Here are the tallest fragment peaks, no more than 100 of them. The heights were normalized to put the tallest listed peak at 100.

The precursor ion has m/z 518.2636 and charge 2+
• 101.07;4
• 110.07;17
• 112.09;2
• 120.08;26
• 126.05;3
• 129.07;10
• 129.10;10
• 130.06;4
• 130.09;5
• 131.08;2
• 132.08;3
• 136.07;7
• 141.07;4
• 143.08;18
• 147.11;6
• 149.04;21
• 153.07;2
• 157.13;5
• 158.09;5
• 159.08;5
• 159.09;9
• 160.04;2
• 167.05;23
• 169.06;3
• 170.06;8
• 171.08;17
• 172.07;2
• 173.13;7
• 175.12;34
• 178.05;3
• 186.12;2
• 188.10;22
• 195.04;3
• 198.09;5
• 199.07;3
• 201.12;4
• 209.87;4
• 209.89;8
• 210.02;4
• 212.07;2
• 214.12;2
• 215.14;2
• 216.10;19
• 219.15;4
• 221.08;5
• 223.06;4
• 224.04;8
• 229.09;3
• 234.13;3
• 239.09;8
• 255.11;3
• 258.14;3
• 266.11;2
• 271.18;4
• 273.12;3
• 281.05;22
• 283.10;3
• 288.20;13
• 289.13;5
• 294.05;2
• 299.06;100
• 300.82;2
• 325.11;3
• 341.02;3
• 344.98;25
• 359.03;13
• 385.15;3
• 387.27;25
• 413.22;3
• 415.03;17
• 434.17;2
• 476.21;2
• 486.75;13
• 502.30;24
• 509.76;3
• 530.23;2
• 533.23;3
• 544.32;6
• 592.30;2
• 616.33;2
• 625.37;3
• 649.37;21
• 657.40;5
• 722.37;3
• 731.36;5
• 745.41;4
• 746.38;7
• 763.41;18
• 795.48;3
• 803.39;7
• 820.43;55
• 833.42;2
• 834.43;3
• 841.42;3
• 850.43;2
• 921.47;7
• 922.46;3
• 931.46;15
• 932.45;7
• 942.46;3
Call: NTGNFDVIR - firm
PTMs: none
Matched intensity: 35%
Cleavages seen: 8 of 8
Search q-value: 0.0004
Order not shown by the fragments: none
Identified fragments:
  112.09 imm. R-NH3
  120.08 imm. F
  158.09 y_1-NH3
  175.12 y_1
  188.10 a_2
  198.09 b_2-H2O
  199.07 b_2-NH3
  216.10 b_2
  255.11 b_3-H2O
  271.18 y_2-NH3
  273.12 b_3
  288.20 y_2
  387.27 y_3
  434.17 int. GNFD
  476.21 int. NFDV
  502.30 y_4
  649.37 y_5
  746.38 y_6-NH3
  763.41 y_6
  803.39 y_7-NH3
  820.43 y_7
  921.47 y_8

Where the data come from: The proteins had been digested by trypsin. Analysis was carried out on Q Exactive HF.